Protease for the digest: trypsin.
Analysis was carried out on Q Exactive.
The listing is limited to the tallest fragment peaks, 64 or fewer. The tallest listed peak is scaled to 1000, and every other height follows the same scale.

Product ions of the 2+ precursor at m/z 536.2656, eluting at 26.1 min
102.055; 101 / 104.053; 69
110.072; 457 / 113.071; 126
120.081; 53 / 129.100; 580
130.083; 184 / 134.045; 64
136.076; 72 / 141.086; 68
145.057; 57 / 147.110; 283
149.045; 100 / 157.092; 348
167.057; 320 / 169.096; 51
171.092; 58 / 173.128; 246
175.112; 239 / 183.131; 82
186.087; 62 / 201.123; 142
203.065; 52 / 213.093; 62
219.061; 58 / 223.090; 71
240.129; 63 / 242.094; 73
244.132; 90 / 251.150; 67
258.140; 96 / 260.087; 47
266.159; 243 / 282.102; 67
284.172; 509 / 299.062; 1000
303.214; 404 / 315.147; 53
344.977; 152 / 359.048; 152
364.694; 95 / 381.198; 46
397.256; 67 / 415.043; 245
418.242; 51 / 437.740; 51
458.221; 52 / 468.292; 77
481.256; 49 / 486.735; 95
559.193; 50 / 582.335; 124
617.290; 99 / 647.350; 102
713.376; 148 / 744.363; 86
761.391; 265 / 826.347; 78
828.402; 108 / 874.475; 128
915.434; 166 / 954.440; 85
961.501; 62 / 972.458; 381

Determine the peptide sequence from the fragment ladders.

The precursor sits at m/z 536.2656 with charge 2+, so the neutral mass is 1070.517 Da.

For the y series, read from the C-terminus and start from water plus a proton (19.018):
y1 147.110: +128.092 = K
y2 284.172: +137.062 = H
y3 397.256: +113.084 = L/I
y4 468.292: +71.036 = A
y5 582.335: +114.043 = N
y6 713.376: +131.041 = M
y7 828.402: +115.026 = D
y8 915.434: +87.032 = S
y9 972.458: +57.024 = G
The whole peptide (MH+) lies 99.07 above the last y ion, matching V

Result: VGSDMNAIHK, 1070.518 Da (calculated). Note that the steps do not separate L from I.

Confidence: near certain, 99%
Matched peaks:
104.053  Imm-M
110.072  Imm-H
129.100  a2
147.110  y1
244.132  b3
260.087  int GSD
266.159  y2-H2O
284.172  y2
397.256  y3
458.221  y8^2
468.292  y4
486.735  y9^2
582.335  y5
713.376  y6
828.402  y7
915.434  y8
954.440  y9-H2O
972.458  y9